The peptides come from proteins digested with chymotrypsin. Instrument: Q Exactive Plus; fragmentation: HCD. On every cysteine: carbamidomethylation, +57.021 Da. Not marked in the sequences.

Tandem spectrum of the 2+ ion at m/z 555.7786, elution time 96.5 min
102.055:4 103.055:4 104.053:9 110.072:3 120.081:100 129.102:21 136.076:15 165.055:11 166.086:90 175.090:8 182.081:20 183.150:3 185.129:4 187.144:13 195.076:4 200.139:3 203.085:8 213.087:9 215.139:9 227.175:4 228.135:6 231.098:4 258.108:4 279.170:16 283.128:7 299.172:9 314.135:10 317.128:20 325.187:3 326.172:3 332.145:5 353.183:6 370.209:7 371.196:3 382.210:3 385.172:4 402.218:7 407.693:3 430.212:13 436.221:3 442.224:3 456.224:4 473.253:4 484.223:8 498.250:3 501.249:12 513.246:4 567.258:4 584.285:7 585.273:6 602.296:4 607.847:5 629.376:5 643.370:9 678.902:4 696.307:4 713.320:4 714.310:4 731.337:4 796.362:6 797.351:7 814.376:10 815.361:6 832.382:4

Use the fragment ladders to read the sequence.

The precursor appears at m/z 555.7786 with charge 2+; its neutral mass is 1109.543 Da.

From the N-terminus, the b series, with one proton (1.007) as its origin:
b2 203.085: +202.078 = possibly A + M, or D + S, or T + T (order not shown)
b3 317.128: +114.043 = N
b4 430.212: +113.084 = L/I
b5 501.249: +71.037 = A
b6 602.296: +101.047 = T
b7 731.337: +129.041 = E
b8 832.382: +101.045 = T
Difference between MH+ less water and the last b ion: 260.16 = possibly F + L/I (order not shown)

That gives <gap 202.078>NLATET<gap 260.16>; these steps do not settle the rest. Leu and Ile weigh the same, so both are written L.

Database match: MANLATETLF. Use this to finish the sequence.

202.078 = MA (calculated 202.078)
260.16 = LF (calculated 260.152)
Calculated mass 1109.543 Da; observed 1109.543 Da.

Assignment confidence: 0.99
Assigned peaks: 102.055 imm(E) | 104.053 imm(M) | 120.081 imm(F) | 166.086 y(1) | 175.090 a(2) | 185.129 internal LA | 187.144 internal TL-CO | 200.139 internal NL-CO | 203.085 b(2) | 213.087 internal TE-H2O | 215.139 internal TL | 228.135 internal NL | 231.098 internal TE | 279.170 y(2) | 299.172 internal ANL | 314.135 internal TET-H2O | 317.128 b(3) | 332.145 internal TET | 370.209 internal ANLA | 402.218 a(4) | 430.212 b(4) | 473.253 a(5) | 484.223 b(5)-NH3 | 501.249 b(5) | 584.285 b(6)-H2O | 585.273 b(6)-NH3 | 602.296 b(6) | 714.310 b(7)-NH3 | 731.337 b(7) | 814.376 b(8)-H2O | 815.361 b(8)-NH3 | 832.382 b(8)